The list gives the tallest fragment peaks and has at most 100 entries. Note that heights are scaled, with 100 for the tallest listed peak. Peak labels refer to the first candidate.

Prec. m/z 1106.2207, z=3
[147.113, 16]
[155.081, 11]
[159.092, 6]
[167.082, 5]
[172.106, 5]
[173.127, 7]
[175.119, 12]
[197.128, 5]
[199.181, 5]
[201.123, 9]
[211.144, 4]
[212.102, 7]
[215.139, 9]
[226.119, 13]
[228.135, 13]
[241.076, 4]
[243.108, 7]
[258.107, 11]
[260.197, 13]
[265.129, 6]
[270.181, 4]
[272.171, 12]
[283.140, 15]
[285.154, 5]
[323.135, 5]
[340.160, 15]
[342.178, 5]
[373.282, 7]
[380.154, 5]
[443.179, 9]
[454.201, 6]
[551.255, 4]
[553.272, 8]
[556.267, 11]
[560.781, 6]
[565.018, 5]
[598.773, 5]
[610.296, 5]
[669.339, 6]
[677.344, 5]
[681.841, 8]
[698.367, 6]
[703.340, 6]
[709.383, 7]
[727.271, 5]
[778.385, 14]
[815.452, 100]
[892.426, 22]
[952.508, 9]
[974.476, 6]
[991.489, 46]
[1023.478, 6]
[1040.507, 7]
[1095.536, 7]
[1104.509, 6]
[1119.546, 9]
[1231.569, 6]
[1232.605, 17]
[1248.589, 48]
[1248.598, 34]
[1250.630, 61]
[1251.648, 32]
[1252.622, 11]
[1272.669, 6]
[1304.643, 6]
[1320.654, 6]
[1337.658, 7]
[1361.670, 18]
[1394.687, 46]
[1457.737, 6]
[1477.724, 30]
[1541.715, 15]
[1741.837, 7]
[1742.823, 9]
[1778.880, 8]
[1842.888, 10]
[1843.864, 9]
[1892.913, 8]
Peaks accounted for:
m/z 147.113: y1
m/z 260.197: y2
m/z 373.282: y3
m/z 815.452: y7
m/z 952.508: y8
m/z 1250.630: y11
m/z 1337.658: y12
m/z 669.339: y12++
m/z 1394.687: y13
m/z 1541.715: y14
m/z 1741.837: y16
m/z 1842.888: y17
m/z 155.081: b2
m/z 283.140: b3
m/z 340.160: b4
m/z 551.255: b7
m/z 778.385: b10
m/z 892.426: b11
m/z 991.489: b12
m/z 1119.546: b13
m/z 1248.598: b14
m/z 1361.670: b15
m/z 1232.605: y11-H2O
m/z 1320.654: y12-NH3
m/z 1477.724: y14-CH4SO
m/z 1778.880: y17-CH4SO
m/z 265.129: b3-H2O
m/z 323.135: b4-NH3
m/z 974.476: b12-NH3
m/z 1231.569: b14-NH3
m/z 1457.737: b16-NH3
m/z 173.127: internal-SI-CO
m/z 197.128: internal-LT-H2O
m/z 201.123: internal-SI
m/z 212.102: internal-PN
m/z 215.139: internal-LT
m/z 226.119: internal-PQ
m/z 228.135: internal-IN
m/z 258.107: internal-QE
m/z 285.154: internal-GIN
m/z 342.178: internal-NVQ
m/z 443.179: internal-PSEE
Matches:
#1 GPQGPGGGGINVQEILTSIM[Oxidation]GSPNSHPSEELLK	0.99
Modifications: oxidation on M20
Bond coverage: 21 of 32
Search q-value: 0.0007
Order not shown by the fragments: G1-P2, P5-G7, G8-I10, S18-I19, P23-S25, P27-E30

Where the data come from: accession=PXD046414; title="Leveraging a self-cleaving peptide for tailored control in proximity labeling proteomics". The sample under study is from Homo sapiens. Sample conditions: material: cells; extract: streptavidin pull-down of biotinylated proteins. Digestion was done with trypsin. Mass spectrometer: Q Exactive HF. These are deconvoluted peaks, so an ion of higher charge, the precursor included, can appear at its 1+ m/z.